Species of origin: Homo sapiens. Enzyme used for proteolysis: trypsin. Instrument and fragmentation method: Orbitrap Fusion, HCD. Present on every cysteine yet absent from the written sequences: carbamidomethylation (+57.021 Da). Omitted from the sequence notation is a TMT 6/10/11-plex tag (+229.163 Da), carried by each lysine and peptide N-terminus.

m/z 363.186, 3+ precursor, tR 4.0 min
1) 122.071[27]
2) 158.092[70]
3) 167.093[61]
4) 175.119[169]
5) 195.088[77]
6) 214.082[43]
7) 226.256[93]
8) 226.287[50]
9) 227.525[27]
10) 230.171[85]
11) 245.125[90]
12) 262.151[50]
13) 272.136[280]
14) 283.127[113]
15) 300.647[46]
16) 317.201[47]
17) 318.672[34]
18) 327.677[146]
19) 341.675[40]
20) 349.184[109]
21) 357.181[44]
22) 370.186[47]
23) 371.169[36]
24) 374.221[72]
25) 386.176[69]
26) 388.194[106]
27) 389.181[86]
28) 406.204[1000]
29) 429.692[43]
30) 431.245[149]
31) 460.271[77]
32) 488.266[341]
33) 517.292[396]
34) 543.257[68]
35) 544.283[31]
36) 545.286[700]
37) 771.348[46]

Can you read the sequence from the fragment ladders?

Precursor (3+) at m/z 363.186: neutral mass 1086.536 Da.

y fragments, read from the C-terminus, starting with one water and one proton (19.018):
y1 175.119: +156.101 = R
y2 262.151: +87.032 = S
y3 349.184: +87.033 = S
y4 406.204: +57.020 = G
y5 543.257: +137.053 = H
y 771.348: +228.091 = a gap consistent with M + P, or N + N
Mass difference, last y ion to MH+: 316.20 = S with the terminal +229.16

b-ion series, N-terminus onward, starting at 1.007 (a proton):
b1 317.201: +316.194 = S with the terminal +229.16
b2 374.221: +57.020 = G
b3 431.245: +57.024 = G
b4 488.266: +57.021 = G
b5 545.286: +57.020 = G

Matched peptide: SGGGGHGSSR. Calculated mass: 1086.537 Da.

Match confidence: 0.99
Fragment assignments:
158.092	y1-NH3
167.093	int. GH-CO
175.119	y1
195.088	int. GH
230.171	tag ion
245.125	y2-NH3
262.151	y2
272.136	y5++
300.647	y6++
317.201	b1
341.675	b6++
349.184	y3
357.181	precursor-H2O+++
370.186	b7++
374.221	b2
386.176	y9++
388.194	y4-H2O
389.181	y4-NH3
406.204	y4
431.245	b3
460.271	a4
488.266	b4
517.292	a5
543.257	y5
545.286	b5
771.348	y9